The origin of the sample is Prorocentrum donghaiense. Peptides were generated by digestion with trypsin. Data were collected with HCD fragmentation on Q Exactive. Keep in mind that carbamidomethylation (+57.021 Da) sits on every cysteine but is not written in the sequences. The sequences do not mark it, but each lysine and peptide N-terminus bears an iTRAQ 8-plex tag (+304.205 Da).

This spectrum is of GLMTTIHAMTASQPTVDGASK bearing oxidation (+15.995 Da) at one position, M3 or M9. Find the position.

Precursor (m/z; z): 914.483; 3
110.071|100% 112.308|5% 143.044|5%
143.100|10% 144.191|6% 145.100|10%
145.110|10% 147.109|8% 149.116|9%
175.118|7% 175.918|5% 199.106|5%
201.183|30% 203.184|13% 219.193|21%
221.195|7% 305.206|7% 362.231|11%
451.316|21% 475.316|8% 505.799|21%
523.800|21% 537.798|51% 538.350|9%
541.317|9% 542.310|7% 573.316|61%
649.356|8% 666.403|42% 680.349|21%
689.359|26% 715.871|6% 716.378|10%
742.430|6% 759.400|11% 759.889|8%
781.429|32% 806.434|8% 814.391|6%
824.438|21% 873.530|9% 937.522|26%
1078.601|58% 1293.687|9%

Answer: M3 (GLM[+15.9949]TTIHAMTASQPTVDGASK). The site that agrees with b7²⁺ at 537.798, b8²⁺ at 573.316 and b6 at 937.522 is M3 and not M9.

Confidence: firm
Annotated peaks:
* 110.07 = immonium H
* 573.32 = b8²⁺
* 1078.60 = y8
* 537.80 = b7²⁺
* 666.40 = y4
* 781.43 = y5
* 937.52 = b6
* 689.36 = b10²⁺
* 824.44 = b5
* 680.35 = b10-H2O²⁺
* 451.32 = y1
* 759.40 = b12-H2O²⁺
* 362.23 = b1
* 716.38 = b11-H2O²⁺+i
* 873.53 = b6-CH4SO
* 1293.69 = y10
* 538.35 = y2
* 806.43 = b5-H2O
* 475.32 = b2
* 715.87 = b11-H2O²⁺
* 199.11 = int. PT